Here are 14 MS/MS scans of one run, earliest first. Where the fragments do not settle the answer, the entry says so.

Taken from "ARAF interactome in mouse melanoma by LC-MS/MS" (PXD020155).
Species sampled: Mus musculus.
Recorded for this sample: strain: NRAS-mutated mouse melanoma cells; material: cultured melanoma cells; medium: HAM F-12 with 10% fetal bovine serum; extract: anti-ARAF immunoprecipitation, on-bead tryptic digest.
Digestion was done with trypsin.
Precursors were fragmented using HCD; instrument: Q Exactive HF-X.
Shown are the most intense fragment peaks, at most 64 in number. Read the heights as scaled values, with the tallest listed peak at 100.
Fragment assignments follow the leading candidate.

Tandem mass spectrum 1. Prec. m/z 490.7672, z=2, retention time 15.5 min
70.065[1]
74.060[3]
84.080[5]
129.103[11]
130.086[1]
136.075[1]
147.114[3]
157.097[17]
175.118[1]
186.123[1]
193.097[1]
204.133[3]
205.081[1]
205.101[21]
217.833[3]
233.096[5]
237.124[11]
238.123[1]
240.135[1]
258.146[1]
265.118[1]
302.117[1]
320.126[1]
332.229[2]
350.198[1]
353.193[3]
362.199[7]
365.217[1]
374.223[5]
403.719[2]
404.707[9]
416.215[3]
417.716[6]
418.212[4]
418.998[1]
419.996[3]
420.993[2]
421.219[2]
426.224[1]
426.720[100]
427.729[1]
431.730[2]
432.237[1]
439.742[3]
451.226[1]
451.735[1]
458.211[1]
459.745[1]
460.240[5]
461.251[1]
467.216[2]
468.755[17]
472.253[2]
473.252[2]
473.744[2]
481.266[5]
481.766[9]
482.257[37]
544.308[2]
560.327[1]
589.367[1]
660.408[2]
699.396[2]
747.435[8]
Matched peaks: y1 at 147.11, y2 at 204.13, y3 at 332.23, y5 at 589.37, y6 at 660.41, y7 at 747.44, y7^2+ at 374.22, y8^2+ at 439.74, b2 at 233.10, b3 at 320.13, y1-H2O at 129.10, y1-NH3 at 130.09, y2-H2O at 186.12, y7-H2O^2+ at 365.22, b3-H2O at 302.12, a1 at 74.06, a2 at 205.10, parent-H2O^2+ at 481.27, imm K-NH3 at 84.08, parent-H2O^2+ iso1 at 481.77
Top hit: TMSAKEKGK with an M+1 precursor
Chance of being right: 95%
Theoretical neutral mass: 978.5168 Da; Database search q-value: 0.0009; Measured neutral mass: 979.520 Da (M+1 peak)

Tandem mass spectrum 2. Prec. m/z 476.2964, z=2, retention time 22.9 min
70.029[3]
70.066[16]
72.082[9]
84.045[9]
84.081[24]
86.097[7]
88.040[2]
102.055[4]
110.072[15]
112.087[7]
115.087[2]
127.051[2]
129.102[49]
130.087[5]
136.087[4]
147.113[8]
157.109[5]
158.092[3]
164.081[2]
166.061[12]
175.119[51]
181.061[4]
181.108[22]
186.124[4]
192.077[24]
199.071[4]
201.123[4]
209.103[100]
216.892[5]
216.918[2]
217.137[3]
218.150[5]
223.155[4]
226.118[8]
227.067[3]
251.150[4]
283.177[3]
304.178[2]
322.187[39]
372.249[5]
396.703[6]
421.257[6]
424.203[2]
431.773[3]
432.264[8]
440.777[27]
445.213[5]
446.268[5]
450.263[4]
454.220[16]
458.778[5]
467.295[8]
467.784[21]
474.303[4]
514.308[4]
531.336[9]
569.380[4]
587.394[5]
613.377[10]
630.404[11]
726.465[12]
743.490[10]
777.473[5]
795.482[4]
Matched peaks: y1 at 175.12, y4 at 531.34, y5 at 630.40, y6 at 743.49, y6^2+ at 372.25, y7^2+ at 440.78, b2 at 209.10, b3 at 322.19, b4 at 421.26, b7 at 777.47, y1-H2O at 157.11, y1-NH3 at 158.09, y4-NH3 at 514.31, y5-NH3 at 613.38, y6-NH3 at 726.47, y7-H2O^2+ at 431.77, y7-NH3^2+ at 432.26, b3-H2O at 304.18, a2 at 181.11, parent-H2O^2+ at 467.30, parent-NH3^2+ at 467.78, int. SL at 201.12, int. HL-CO at 223.16, int. HL at 251.15, imm V at 72.08, imm L/I at 86.10, imm H at 110.07, imm R-NH3 at 112.09
Top hit: AHLVSLRR
Chance of being right: 98%
Theoretical neutral mass: 950.5774 Da; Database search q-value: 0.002; Measured neutral mass: 950.578 Da

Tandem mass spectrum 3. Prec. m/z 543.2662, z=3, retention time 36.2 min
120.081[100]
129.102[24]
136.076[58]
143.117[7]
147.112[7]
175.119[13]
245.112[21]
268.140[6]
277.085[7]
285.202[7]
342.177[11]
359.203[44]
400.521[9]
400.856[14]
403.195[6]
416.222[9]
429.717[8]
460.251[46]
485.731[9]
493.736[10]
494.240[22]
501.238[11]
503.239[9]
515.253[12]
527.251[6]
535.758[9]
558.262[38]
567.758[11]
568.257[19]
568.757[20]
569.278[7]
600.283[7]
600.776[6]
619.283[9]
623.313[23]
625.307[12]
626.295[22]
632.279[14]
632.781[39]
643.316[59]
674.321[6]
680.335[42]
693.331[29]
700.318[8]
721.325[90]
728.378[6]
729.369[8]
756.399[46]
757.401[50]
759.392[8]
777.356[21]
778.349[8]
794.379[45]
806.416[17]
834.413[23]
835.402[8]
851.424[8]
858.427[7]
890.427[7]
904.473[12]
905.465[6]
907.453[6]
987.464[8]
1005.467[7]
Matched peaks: y1 at 175.12, y3 at 359.20, y4 at 460.25, y5 at 623.31, y6 at 680.34, y7 at 794.38, y8 at 907.45, y9^2+ at 535.76, b4 at 501.24, b5 at 558.26, b6 at 721.33, b7 at 834.41, b9 at 1005.47, b9^2+ at 503.24, y3-NH3 at 342.18, y7-NH3 at 777.36, y8-NH3 at 890.43, y9-NH3^2+ at 527.25, b2-NH3 at 268.14, b9-H2O at 987.46, b9-H2O^2+ at 494.24, b11-H2O^2+ at 626.30, a6 at 693.33, a7 at 806.42, imm Y at 136.08
Top hit: RQTN[+0.9840]GYLNGYTPSR
Chance of being right: 95%
Theoretical neutral mass: 1626.7750 Da; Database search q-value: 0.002; Measured neutral mass: 1626.777 Da

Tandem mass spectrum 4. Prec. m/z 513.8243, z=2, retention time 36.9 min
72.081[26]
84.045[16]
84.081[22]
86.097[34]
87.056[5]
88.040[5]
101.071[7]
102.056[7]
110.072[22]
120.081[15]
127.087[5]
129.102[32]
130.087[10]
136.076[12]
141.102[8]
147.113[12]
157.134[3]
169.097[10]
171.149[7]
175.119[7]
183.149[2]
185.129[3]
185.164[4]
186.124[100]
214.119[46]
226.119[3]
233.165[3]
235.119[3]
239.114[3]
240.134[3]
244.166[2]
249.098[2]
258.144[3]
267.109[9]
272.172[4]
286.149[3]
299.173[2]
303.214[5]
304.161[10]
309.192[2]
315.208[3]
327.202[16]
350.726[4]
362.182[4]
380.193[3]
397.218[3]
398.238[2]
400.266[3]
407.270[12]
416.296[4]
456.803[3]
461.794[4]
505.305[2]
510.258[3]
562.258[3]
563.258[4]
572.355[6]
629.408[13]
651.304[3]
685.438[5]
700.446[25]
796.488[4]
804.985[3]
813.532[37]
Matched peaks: y1 at 147.11, y2 at 303.21, y3 at 416.30, y5 at 629.41, y5^2+ at 315.21, y6 at 700.45, y6^2+ at 350.73, y7 at 813.53, y7^2+ at 407.27, y8^2+ at 456.80, b2 at 214.12, b3 at 327.20, b4 at 398.24, y1-H2O at 129.10, y1-NH3 at 130.09, b3-H2O at 309.19, a1 at 87.06, a2 at 186.12, parent-NH3^2+ at 505.31, int. LA-CO at 157.13, int. LA at 185.13, int. LAN at 299.17, imm V at 72.08, imm K-NH3 at 84.08, imm L/I at 86.10
Top hit: NVLANVIRK
Chance of being right: 99%
Theoretical neutral mass: 1025.6346 Da; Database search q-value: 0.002; Measured neutral mass: 1025.634 Da

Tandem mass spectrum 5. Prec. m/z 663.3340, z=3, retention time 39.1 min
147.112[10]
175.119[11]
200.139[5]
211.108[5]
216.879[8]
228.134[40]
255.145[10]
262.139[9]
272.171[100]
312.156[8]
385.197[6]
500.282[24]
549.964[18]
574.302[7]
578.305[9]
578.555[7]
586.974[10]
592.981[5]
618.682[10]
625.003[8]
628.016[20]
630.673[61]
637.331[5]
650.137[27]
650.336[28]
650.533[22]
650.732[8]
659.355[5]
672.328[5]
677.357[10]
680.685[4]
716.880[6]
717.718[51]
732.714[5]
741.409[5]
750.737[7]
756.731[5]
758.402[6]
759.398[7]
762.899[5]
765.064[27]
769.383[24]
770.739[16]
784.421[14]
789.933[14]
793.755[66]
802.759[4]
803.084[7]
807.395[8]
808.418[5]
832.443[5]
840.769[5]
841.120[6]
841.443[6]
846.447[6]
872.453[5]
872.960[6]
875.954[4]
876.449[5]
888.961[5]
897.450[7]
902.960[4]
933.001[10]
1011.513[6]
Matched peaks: y1 at 147.11, y2 at 262.14, y12^2+ at 677.36, y13^2+ at 741.41, y14^2+ at 789.93, b14^2+ at 807.40, y16-H3PO4^2+ at 888.96, b3-H3PO4 at 312.16, b14-H3PO4^2+ at 758.40, b16-H3PO4^2+ at 872.45, parent-H3PO4^3+ at 630.67, b16-H3PO4^2+ iso1 at 872.96
Top hit: IES[+79.9663]PKLERTPNGPNIDK
Chance of being right: 70%
Measured neutral mass: 1986.980 Da

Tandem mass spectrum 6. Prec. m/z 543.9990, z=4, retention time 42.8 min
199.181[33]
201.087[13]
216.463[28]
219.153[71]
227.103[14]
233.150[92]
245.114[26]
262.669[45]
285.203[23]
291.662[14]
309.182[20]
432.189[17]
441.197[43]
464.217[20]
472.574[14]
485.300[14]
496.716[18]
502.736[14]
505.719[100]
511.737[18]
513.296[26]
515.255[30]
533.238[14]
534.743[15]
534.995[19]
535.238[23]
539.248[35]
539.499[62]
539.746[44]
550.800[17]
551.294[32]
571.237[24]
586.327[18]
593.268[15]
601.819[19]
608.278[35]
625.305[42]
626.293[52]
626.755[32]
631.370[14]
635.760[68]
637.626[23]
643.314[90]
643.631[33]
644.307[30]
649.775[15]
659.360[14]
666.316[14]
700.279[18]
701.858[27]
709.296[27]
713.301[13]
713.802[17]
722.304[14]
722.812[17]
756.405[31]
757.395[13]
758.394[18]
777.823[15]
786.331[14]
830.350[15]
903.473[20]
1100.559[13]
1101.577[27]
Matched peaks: nothing assigned
Top hit: unidentified
Measured neutral mass: 2171.967 Da

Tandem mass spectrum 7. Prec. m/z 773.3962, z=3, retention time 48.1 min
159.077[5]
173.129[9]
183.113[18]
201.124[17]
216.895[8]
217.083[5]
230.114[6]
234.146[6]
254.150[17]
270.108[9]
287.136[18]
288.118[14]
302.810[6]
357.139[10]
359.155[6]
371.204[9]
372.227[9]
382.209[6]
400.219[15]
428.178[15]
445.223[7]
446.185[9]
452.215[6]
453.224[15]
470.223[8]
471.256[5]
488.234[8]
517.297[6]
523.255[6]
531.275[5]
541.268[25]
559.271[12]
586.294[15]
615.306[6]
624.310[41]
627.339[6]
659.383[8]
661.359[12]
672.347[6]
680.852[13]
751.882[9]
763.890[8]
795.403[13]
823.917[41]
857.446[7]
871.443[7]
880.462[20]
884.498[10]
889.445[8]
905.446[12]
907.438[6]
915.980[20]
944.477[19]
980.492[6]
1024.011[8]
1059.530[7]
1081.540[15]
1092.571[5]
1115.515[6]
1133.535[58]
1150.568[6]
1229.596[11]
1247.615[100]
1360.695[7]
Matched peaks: y2 at 234.15, y3 at 371.20, y5 at 586.29, y8 at 857.45, y9 at 944.48, y10 at 1081.54, y10^2+ at 541.27, y11 at 1150.57, y12 at 1247.62, y12^2+ at 624.31, y13 at 1360.70, y13^2+ at 680.85, y15^2+ at 751.88, y16^2+ at 795.40, y17^2+ at 823.92, y18^2+ at 880.46, y19^2+ at 915.98, y20^2+ at 980.49, y21^2+ at 1024.01, y22^2+ at 1059.53, b2 at 201.12, b5 at 488.23, b6 at 559.27, b7 at 672.35, y11-NH3 at 1133.54, y12-H2O at 1229.60, y12-H2O^2+ at 615.31, y18-H2O^2+ at 871.44, b2-H2O at 183.11, b3-H2O at 254.15, b5-H2O at 470.22, a2 at 173.13, a6 at 531.28, int. SA at 159.08, int. SE at 217.08, int. SAA at 230.11, int. ASE-H2O at 270.11, int. GSAA at 287.14, int. ASE at 288.12, int. ASEA at 359.16, int. AISQ at 400.22
Top hit: LSASEALGSAALPS[-18.0106]HSSAISQHSK
Chance of being right: 90%
Theoretical neutral mass: 2317.1662 Da; Measured neutral mass: 2317.167 Da

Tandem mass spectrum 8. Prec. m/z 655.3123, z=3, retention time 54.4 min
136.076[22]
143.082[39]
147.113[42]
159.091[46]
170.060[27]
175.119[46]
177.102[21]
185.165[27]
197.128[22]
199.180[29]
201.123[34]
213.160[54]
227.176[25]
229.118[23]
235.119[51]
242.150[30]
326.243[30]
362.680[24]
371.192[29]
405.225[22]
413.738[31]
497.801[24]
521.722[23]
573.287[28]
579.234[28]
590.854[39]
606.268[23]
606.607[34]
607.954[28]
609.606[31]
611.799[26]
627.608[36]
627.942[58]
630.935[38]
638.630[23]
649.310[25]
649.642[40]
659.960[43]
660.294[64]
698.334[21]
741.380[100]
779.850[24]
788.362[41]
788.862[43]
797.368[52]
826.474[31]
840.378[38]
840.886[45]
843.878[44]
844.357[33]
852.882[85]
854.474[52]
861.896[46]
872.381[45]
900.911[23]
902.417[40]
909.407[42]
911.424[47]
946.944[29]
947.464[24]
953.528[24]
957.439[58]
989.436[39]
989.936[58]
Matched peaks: y1 at 147.11, y10^2+ at 573.29, y13^2+ at 797.37, y14^2+ at 861.90, y15^2+ at 911.42, y15^3+ at 607.95, y16^2+ at 946.94, b2 at 143.08, b3 at 242.15, b4 at 371.19, b10^2+ at 579.23, b15^2+ at 852.88, b16^2+ at 909.41, y13-H2O^2+ at 788.36, y13-NH3^2+ at 788.86, y15-H2O^2+ at 902.42, b15-H2O^2+ at 843.88, b15-NH3^2+ at 844.36, b16-NH3^2+ at 900.91, parent-H2O^3+ at 649.31, parent-NH3^3+ at 649.64, imm W at 159.09
Top hit: AAVEWFDGKDFQGSKLK with a calcium ion in place of two protons (+37.947 Da); the site is not settled
Chance of being right: 90%
Measured neutral mass: 1962.915 Da

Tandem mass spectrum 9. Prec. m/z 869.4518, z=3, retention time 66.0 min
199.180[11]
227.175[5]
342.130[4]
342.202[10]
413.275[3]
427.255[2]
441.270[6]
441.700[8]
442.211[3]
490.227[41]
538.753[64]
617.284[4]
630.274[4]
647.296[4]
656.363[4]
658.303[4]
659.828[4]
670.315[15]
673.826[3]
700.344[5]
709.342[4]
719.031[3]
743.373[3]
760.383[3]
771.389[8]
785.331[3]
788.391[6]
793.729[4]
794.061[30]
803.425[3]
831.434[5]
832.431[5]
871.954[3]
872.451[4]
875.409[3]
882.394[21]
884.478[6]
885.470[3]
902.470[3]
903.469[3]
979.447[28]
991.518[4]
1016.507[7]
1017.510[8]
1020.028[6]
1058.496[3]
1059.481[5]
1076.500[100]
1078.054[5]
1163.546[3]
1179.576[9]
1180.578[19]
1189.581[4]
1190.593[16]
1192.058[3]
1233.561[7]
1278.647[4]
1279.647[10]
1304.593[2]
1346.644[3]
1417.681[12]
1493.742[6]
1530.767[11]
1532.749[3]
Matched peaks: y7 at 875.41, y13 at 1493.74, y15^2+ at 832.43, y19^2+ at 1017.51, y23^2+ at 1189.58, b8 at 700.34, y11-NH3 at 1278.65, y23-H2O^2+ at 1180.58, y11-NH3 iso1 at 1279.65
Top hit: RAAADSAGKNGLTPLHVAAHYDNQK with an M+1 precursor
Chance of being right: 30%
Could also be: DTNLARFQFSPLPVDEVSSPMKK - 5%
More than one sequence is compatible with the scan.
Measured neutral mass: 2605.334 Da (M+1 peak)

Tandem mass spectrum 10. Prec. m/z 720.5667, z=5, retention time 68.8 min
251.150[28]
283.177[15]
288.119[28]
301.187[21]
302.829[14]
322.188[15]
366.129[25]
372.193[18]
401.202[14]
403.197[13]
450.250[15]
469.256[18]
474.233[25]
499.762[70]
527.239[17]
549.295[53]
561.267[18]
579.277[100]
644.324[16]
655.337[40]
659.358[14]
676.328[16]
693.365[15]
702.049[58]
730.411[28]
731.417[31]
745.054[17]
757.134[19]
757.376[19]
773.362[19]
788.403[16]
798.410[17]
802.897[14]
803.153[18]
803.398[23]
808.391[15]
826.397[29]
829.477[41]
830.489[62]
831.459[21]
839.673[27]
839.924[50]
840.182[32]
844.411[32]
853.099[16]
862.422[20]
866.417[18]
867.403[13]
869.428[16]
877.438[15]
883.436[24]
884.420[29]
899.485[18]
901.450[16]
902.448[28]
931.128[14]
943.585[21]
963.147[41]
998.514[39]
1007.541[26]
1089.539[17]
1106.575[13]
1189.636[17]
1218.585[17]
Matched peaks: y5 at 644.32, y6 at 773.36, y7 at 901.45, y8 at 998.51, y8^2+ at 499.76, y9^2+ at 549.30, y11^2+ at 655.34, y18^3+ at 702.05, y19^3+ at 745.05, y22^3+ at 869.43, y25^3+ at 963.15, y7-H2O at 883.44, y7-NH3 at 884.42, b3-H2O at 372.19, b6-H2O at 693.37, b10-H2O at 1089.54, b11-H2O at 1218.59, int. ALH at 322.19, int. FALH at 469.26, y7 iso1 at 902.45
Top hit: ELFALHPSPDEEEPIERLSVPDVPKEHFGQR with an M+1 precursor
Chance of being right: 90%
Theoretical neutral mass: 3596.7900 Da; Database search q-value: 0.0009; Measured neutral mass: 3597.797 Da (M+1 peak)

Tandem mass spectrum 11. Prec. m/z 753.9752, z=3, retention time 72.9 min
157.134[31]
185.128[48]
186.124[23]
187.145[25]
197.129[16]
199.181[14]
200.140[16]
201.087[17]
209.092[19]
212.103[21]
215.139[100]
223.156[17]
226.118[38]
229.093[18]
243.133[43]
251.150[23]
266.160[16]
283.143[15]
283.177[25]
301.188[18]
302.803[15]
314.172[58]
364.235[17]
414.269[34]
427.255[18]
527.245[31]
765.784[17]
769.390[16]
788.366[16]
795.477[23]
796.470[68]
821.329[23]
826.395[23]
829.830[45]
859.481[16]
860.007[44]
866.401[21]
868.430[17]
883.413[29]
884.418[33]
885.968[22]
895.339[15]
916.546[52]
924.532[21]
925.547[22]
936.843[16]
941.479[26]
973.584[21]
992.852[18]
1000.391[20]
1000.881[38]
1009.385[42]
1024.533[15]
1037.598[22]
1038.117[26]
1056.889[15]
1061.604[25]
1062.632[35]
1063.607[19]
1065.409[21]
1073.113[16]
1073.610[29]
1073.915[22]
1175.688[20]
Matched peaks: y6 at 788.37, y12^2+ at 829.83, y13^2+ at 895.34, y15^2+ at 1009.39, y16^2+ at 1073.92, b2 at 243.13, b15^2+ at 1000.39, y15-NH3^2+ at 1000.88, y16-NH3^2+ at 1065.41, a2 at 215.14
Top hit: LENNMPFFYDYHFNENK with a calcium ion in place of two protons (+37.947 Da) (unlocalised)
Chance of being right: 40%
Measured neutral mass: 2258.904 Da

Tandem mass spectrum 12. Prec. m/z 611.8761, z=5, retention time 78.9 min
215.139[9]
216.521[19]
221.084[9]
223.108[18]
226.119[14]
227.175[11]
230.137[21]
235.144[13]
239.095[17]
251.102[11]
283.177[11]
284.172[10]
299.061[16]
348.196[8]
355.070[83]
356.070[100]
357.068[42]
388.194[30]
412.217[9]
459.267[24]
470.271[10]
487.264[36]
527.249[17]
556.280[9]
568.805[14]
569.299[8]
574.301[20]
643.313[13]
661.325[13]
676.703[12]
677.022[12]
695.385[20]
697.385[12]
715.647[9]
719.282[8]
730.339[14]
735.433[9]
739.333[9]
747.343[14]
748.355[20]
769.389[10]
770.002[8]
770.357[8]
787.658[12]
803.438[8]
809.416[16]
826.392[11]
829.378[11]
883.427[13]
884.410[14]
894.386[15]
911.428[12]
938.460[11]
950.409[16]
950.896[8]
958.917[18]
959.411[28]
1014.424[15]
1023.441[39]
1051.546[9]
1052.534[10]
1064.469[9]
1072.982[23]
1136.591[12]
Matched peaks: y2 at 284.17, y4 at 470.27, y6 at 695.39, y6^2+ at 348.20, y7 at 809.42, y8 at 938.46, y9 at 1051.55, y15^2+ at 958.92, y16^2+ at 1023.44, y17^2+ at 1072.98, y17^3+ at 715.65, y18^3+ at 770.00, b4 at 388.19, b5 at 487.26, b6 at 574.30, b7 at 661.33, b8 at 748.36, b9 at 911.43, b13^2+ at 719.28, y15-NH3^2+ at 950.41, y16-H2O^2+ at 1014.42, y17-NH3^2+ at 1064.47, b6-H2O at 556.28, b7-H2O at 643.31, b8-H2O at 730.34, b9-NH3 at 894.39, a5 at 459.27, a9 at 883.43, int. PQSV at 412.22, y15^2+ iso1 at 959.41
Top hit: SRSGVSSSYVEEMYFAWLENPQSVHK with a calcium ion in place of two protons (+37.947 Da) (unlocalised)
Chance of being right: 90%
Measured neutral mass: 3054.344 Da

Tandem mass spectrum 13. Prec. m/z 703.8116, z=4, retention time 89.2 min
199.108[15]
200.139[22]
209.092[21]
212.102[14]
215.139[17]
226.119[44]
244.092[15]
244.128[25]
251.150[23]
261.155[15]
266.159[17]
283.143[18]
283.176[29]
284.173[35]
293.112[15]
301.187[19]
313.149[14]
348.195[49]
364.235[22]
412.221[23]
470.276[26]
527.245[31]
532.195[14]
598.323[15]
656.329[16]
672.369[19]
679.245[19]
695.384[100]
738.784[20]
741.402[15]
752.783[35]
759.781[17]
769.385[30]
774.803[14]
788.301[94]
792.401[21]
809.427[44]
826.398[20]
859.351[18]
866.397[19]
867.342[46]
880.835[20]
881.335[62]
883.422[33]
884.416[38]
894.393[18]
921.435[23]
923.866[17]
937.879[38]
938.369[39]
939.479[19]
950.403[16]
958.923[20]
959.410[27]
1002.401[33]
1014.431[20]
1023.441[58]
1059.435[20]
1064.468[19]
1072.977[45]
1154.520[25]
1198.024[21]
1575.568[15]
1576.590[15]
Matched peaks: y2 at 284.17, y4 at 470.28, y5 at 598.32, y6 at 695.38, y6^2+ at 348.20, y7 at 809.43, y15^2+ at 958.92, y16^2+ at 1023.44, y17^2+ at 1072.98, y18^2+ at 1154.52, y19^2+ at 1198.02, b3 at 244.13, y2-H2O at 266.16, y7-NH3 at 792.40, y8-NH3 at 921.44, y15-NH3^2+ at 950.40, y16-H2O^2+ at 1014.43, y17-NH3^2+ at 1064.47, b3-H2O at 226.12, b4-H2O at 313.15, int. PQSV at 412.22
Top hit: SGVSSSYVEEMYFAWLENPQSVHK plus a calcium ion in place of two protons (+37.947 Da), site not determined
Chance of being right: 90%
Measured neutral mass: 2811.217 Da

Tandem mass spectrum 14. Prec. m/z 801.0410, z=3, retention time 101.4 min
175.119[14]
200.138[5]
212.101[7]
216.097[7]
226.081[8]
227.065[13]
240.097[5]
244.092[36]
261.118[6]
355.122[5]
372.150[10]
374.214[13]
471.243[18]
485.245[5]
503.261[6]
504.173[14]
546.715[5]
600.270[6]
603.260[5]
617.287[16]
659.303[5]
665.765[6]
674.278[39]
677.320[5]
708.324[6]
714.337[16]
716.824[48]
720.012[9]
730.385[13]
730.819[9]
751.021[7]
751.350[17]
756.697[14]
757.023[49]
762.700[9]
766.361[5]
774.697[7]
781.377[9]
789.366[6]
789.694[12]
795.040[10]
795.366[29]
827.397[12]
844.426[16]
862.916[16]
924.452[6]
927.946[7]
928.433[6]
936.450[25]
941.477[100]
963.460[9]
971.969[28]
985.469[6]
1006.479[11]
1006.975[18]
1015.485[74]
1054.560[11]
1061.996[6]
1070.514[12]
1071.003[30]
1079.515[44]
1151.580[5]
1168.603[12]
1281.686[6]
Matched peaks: y1 at 175.12, y8 at 941.48, y8^2+ at 471.24, y9 at 1054.56, y10 at 1168.60, b12^2+ at 674.28, b13^2+ at 730.82, y8-NH3 at 924.45, y10-NH3 at 1151.58, b12-NH3^2+ at 665.77, parent-H2O^3+ at 795.04, parent-NH3^3+ at 795.37
Top hit: HDITELNSDAVNLISHATQER and a calcium ion in place of two protons (+37.947 Da), position not fixed by the fragments
Chance of being right: 40%
Measured neutral mass: 2400.101 Da